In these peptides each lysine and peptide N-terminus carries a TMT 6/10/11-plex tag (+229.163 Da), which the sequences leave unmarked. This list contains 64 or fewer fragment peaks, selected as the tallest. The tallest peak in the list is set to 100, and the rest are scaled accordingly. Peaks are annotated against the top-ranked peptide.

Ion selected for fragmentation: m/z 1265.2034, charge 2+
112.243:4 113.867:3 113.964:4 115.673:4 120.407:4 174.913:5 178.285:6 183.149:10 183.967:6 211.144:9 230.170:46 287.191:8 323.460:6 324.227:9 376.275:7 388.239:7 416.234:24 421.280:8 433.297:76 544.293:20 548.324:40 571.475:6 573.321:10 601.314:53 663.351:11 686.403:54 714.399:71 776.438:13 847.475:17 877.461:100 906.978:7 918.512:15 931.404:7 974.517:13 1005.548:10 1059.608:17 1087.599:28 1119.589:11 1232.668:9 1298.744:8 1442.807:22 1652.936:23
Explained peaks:
  183.149 internal-PL-CO
  211.144 internal-PL
  230.170 tag ion
  287.191 b1
  324.227 internal-LPL
  376.275 y1
  388.239 a2
  416.234 b2
  421.280 internal-PLPL
  433.297 y2
  544.293 b3
  548.324 y3
  573.321 a4
  601.314 b4
  663.351 y4
  686.403 a5
  714.399 b5
  776.438 y5
  847.475 y6
  877.461 b6
  918.512 y7
  974.517 b7
  1005.548 y8
  1059.608 a8
  1087.599 b8
  1119.589 y9
  1232.668 y10
  1442.807 y12
  1652.936 y14
Suggested sequence: GEQGLYPLPLLNSAALDDGK
Chance of being right: 0.99
Mods: only the fixed ones | Chemical formula: C108[13C]8H187N25[15N]2O35 | Theoretical neutral mass: 2528.3892 Da | Mass error: +1.2 ppm | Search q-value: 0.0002 | Taxon: Canis lupus | Observed mass: 2528.392 Da

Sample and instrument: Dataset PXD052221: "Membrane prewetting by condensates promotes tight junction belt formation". Derived from Canis lupus familiaris. Sample details: strain: MDCK-II. Peptides were produced with trypsin as the protease. Acquired on Orbitrap Fusion Lumos.